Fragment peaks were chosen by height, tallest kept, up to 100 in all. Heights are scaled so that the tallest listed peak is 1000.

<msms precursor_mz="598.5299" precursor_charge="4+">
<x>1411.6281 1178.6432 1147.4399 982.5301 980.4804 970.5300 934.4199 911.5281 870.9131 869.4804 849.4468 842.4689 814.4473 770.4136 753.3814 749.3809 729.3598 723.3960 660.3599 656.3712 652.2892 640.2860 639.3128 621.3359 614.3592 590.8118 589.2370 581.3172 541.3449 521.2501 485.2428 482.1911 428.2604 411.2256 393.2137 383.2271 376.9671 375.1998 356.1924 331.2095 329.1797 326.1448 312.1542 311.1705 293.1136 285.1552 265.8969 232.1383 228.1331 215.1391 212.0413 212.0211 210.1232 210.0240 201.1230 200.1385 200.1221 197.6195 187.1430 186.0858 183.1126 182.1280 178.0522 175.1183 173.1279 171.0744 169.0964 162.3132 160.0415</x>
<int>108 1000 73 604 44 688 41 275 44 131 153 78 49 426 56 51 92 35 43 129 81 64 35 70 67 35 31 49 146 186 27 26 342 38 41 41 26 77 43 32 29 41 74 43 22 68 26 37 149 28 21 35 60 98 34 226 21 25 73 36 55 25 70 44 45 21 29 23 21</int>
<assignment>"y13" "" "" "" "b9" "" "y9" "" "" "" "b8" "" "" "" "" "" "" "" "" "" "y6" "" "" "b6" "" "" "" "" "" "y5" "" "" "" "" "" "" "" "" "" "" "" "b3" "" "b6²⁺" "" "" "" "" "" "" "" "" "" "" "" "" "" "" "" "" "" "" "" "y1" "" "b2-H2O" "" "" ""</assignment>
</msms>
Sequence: TSHPVVIDMPEHNPGQMGGTMR - 0.90
Chemical formula: C99H159N31O32S3 | Calculated monoisotopic mass: 2390.0930 Da | Error: -1.0 ppm | Intensity explained: 12% | Observed mass: 2390.090 Da | Residues the ladder does not order: T1-H3, P4-V6, I7-D8, P10-N13, P14-Q16, G18-M21

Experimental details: The sample was taken from Mus musculus. Sample conditions: strain: GC-1 spermatogonial cell line; material: cell lysate; extract: anti-Flag immunoprecipitation, in-gel digest. Proteins were digested with trypsin. Spectra were acquired on Orbitrap Fusion Lumos. Fragment m/z values are singly charged equivalents where a charge could be assigned, and as recorded otherwise.